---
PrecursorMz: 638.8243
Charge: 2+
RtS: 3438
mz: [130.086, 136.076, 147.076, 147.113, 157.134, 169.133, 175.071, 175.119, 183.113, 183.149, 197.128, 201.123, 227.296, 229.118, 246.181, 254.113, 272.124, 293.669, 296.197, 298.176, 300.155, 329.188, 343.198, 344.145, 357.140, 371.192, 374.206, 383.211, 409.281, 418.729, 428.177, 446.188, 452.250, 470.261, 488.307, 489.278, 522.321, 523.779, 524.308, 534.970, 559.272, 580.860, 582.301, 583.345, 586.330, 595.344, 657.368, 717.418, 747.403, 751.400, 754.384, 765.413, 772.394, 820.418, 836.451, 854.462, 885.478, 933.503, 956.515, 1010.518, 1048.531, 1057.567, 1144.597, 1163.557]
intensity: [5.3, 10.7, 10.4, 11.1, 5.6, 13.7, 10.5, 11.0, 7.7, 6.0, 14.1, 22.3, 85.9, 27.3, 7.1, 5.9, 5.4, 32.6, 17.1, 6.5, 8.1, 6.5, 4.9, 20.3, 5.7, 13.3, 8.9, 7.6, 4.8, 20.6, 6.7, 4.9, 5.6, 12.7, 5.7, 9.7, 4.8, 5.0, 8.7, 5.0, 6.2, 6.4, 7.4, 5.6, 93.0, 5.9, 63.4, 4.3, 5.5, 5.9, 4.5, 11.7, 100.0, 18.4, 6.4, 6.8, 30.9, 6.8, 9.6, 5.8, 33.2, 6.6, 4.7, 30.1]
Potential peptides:
  IDDIW[+31.9898]NLEVK	good, 90%
Modifications: dioxidation on W5; Calculated monoisotopic mass: 1275.6347 Da; Mass error: -0.5 ppm; Share of listed intensity explained: 19%; Bond coverage: 7 of 9; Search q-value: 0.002; Organism: Homo sapiens; Observed mass: 1275.634 Da; Order not shown by the fragments: W5-N6, L7-E8
Peaks accounted for:
  147.113 y1
  246.181 y2
  488.307 y4
  820.418 y6
  933.503 y7
  1048.531 y8
  1163.557 y9
  229.118 b2
  344.145 b3
  130.086 y1-17
  201.123 a2

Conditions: The biological source of the sample is Homo sapiens. Tissue was pulverised and extracted in RIPA buffer. EVs were isolated by collagenase digestion, size exclusion chromatography and density gradient ultracentrifugation. Digestion used the PreOmics iST kit (Lys-C/trypsin). Label-free LC-MS/MS was run on an Orbitrap Exploris 480. Enzymatic digestion was performed using trypsin. Fragmentation by HCD; spectra measured on Orbitrap Exploris 480.